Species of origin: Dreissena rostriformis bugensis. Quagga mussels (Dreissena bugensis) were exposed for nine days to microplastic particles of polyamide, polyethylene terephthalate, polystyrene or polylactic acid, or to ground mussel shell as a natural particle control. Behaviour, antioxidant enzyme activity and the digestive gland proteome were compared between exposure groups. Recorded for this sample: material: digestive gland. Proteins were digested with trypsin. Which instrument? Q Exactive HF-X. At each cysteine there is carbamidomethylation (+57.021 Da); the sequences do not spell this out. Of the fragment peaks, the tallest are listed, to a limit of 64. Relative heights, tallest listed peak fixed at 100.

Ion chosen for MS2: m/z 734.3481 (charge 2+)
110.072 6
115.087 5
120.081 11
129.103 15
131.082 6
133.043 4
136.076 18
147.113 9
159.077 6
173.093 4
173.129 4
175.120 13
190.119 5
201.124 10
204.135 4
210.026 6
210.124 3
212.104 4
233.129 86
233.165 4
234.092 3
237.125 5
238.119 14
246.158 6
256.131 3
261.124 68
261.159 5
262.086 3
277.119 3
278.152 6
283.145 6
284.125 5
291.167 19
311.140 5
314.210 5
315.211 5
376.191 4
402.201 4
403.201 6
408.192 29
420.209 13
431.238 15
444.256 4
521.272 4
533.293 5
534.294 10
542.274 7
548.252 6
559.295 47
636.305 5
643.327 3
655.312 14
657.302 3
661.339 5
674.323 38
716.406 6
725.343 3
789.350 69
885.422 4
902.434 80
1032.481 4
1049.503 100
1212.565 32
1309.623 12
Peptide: GTPYFLDDQGQAR (prob. 99%)
Error: +1.8 ppm
Explained intensity: 79%
Bonds covered: 10 of 12
Ion assignments:
120.081 imm(F)
131.082 a2
136.076 imm(Y)
159.077 b2
175.120 y1
233.129 internal-PY-CO
233.165 internal-FL-CO
238.119 b3-H2O
246.158 y2
256.131 b3
261.124 internal-PY
261.159 internal-FL
283.145 internal-YF-CO
311.140 internal-YF
408.192 internal-PYF
431.238 y4
542.274 y5-NH3
548.252 b5-H2O
559.295 y5
636.305 internal-PYFLD
655.312 y11++
657.302 y6-NH3
661.339 b6-H2O
674.323 y6
725.343 precursor-H2O++
789.350 y7
902.434 y8
1032.481 y9-NH3
1049.503 y9
1212.565 y10
1309.623 y11